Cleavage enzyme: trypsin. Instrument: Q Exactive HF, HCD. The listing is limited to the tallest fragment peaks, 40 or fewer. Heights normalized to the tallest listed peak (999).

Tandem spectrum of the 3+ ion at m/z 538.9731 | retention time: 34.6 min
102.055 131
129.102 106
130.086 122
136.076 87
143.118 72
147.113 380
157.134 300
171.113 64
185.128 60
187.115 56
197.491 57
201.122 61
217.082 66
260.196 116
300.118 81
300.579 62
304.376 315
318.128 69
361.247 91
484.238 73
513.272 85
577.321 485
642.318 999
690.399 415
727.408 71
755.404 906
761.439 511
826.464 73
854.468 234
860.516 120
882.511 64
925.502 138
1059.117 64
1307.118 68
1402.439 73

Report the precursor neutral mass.
The calculation (m/z − 1.00728) × 3 returns 1613.897 Da.

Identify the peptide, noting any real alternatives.
VRQEELVAISETIK, probability 0.99

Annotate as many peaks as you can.
102.055 → imm. E
129.102 → y1-H2O
130.086 → y1-NH3
143.118 → int VA-CO
147.113 → y1
157.134 → int AI-CO
171.113 → int VA
185.128 → int AI
201.122 → int IS
217.082 → int SE
260.196 → y2
300.118 → int SET-H2O
318.128 → int SET
361.247 → y3
513.272 → b4
577.321 → y5
642.318 → b5
690.399 → y6
727.408 → a6
755.404 → b6
761.439 → y7
854.468 → b7
860.516 → y8
925.502 → b8